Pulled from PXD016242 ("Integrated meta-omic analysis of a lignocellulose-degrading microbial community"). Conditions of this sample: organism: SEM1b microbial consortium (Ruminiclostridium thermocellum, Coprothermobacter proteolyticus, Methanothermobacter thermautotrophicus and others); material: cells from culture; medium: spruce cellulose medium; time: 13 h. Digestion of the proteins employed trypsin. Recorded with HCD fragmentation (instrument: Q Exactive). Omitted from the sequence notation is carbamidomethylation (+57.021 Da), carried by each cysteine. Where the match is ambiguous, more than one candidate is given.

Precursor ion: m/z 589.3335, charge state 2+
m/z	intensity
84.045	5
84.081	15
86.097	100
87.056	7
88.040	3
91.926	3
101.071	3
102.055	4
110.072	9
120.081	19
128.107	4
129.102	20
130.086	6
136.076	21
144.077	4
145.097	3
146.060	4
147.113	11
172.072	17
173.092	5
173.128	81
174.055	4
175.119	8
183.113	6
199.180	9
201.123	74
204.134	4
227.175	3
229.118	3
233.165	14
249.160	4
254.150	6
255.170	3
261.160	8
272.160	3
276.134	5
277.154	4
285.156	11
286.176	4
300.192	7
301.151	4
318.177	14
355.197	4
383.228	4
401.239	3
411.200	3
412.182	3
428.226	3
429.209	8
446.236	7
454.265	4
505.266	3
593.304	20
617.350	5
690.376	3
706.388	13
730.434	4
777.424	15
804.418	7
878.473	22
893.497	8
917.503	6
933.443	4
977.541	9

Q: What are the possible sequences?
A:
  SLVTALFQNGK, probability 99%

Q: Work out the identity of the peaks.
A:
m/z 84.045: Imm-Q-NH3
m/z 84.081: Imm-K-NH3
m/z 86.097: Imm-L/I
m/z 87.056: Imm-N
m/z 101.071: Imm-Q
m/z 120.081: Imm-F
m/z 129.102: y1-H2O
m/z 130.086: y1-NH3
m/z 144.077: NG-CO internal
m/z 145.097: TA-CO internal
m/z 147.113: y1
m/z 172.072: NG internal
m/z 173.092: TA internal
m/z 173.128: a2
m/z 183.113: b2-H2O
m/z 201.123: b2
m/z 204.134: y2
m/z 233.165: LF-CO internal
m/z 254.150: VTA-H2O internal
m/z 261.160: LF internal
m/z 272.160: VTA internal
m/z 276.134: FQ internal
m/z 286.176: TAL internal
m/z 300.192: b3
m/z 301.151: y3-NH3
m/z 318.177: y3
m/z 383.228: b4-H2O
m/z 401.239: b4
m/z 428.226: y4-H2O
m/z 429.209: y4-NH3
m/z 446.236: y4
m/z 454.265: b5-H2O
m/z 593.304: y5
m/z 706.388: y6
m/z 777.424: y7
m/z 878.473: y8
m/z 977.541: y9

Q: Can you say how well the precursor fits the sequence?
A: The calculated m/z equals 589.3324; accordingly, the error equals +1.8 ppm.

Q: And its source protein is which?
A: Large ribosomal subunit protein bL17 (rplQ, A3DJK2, Acetivibrio thermocellus), residues 20 to 30.

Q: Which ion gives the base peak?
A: That's Imm-L/I at m/z 86.097, in other words the immonium ion of leucine or isoleucine.

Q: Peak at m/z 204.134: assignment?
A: The peak at m/z 204.134 is assigned to y2, which represents the last 2 residues (GK), charge 1+.